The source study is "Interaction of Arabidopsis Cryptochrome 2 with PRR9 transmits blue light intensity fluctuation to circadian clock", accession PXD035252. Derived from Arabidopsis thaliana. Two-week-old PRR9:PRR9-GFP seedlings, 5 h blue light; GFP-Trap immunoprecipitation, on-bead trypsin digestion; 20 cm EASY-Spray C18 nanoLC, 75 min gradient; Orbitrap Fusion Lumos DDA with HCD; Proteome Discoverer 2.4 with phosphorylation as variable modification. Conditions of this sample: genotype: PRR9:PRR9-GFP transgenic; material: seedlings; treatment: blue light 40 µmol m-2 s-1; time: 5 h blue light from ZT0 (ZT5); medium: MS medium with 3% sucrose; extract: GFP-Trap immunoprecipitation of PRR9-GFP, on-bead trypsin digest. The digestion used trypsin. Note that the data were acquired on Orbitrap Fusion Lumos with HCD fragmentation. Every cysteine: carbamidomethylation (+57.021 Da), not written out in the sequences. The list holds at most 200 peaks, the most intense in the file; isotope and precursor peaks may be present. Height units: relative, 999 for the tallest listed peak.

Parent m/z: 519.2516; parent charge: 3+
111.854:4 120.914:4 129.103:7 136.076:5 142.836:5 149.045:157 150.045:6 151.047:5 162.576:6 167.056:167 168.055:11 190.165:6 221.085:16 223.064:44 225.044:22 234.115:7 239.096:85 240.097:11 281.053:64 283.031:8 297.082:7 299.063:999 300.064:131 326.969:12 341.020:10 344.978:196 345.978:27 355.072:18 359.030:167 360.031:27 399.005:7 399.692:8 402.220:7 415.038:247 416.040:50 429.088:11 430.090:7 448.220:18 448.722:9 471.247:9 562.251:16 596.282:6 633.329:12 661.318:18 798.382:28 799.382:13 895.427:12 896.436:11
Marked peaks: 798.382: y7; 399.692: y7^2; 895.427: y8 +P; 448.220: y8^2; 402.220: b3 +KCL; 562.251: b4 +C; 661.318: b5 +V; 129.103: y1-H2O; 136.076: imm Y; 448.722: y8^2 iso1; 799.382: y7 iso1; 896.436: y8 iso1
Possible peptides:
#1 KCLCVPPGYYGNK - 90%
Modified residues: only the fixed ones | Molecular formula: C69H106N18O19S2 | Theoretical neutral mass: 1554.7323 Da | Matched intensity: 6% | Backbone bonds with an ion: 4 of 12 | Observed mass: 1554.733 Da